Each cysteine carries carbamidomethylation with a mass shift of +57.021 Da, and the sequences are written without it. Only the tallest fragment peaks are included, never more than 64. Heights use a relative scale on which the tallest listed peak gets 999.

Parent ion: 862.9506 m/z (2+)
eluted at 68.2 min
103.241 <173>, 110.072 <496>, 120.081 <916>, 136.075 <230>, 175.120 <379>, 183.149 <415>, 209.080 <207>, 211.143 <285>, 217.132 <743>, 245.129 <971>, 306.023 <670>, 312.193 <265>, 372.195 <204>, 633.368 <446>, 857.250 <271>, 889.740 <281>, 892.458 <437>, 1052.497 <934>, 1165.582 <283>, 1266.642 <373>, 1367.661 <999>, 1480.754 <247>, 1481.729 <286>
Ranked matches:
1. FPITTLCCVPTIFR | confident
Formula: C79H125N19O20S2; Error: +4.4 ppm; Matched intensity: 73%; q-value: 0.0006; Observed mass: 1723.887 Da
Peak annotations:
103.241 <173> ?, 110.072 <496> ?, 120.081 <916> immonium F, 136.075 <230> ?, 175.120 <379> y1, 183.149 <415> int(PI-CO), 209.080 <207> ?, 211.143 <285> int(PI), 217.132 <743> a2, 245.129 <971> b2, 306.023 <670> ?, 312.193 <265> int(PIT), 372.195 <204> ?, 633.368 <446> y5, 857.250 <271> ?, 889.740 <281> ?, 892.458 <437> y7, 1052.497 <934> y8, 1165.582 <283> y9, 1266.642 <373> y10, 1367.661 <999> y11, 1480.754 <247> y12, 1481.729 <286> ?

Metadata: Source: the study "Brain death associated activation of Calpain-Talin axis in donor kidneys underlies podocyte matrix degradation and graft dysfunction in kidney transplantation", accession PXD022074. Biological source: Homo sapiens. The study asks whether proteolytic degradation of podocyte cytoskeletal proteins in kidneys donated after brain death relates to post-transplant graft dysfunction. Pooled donor kidney biopsies from suboptimal and good outcome groups were separated by SDS-PAGE, and gel lanes were cut into slices for protein topography and migration analysis (PROTOMAP). Each pool was run in two aliquot lanes. Biopsies homogenised in RIPA with inhibitors; pools of five per outcome separated by SDS-PAGE, lanes cut into horizontal slices, in-gel reduction, alkylation and trypsin digestion; nano-UHPLC-MS/MS on Q Exactive HF, label-free. Recorded for this sample: run type: fraction series; material: kidney cortex biopsy, pooled; fraction: gel slice 12. Protease: trypsin. Instrument of acquisition: Q Exactive HF.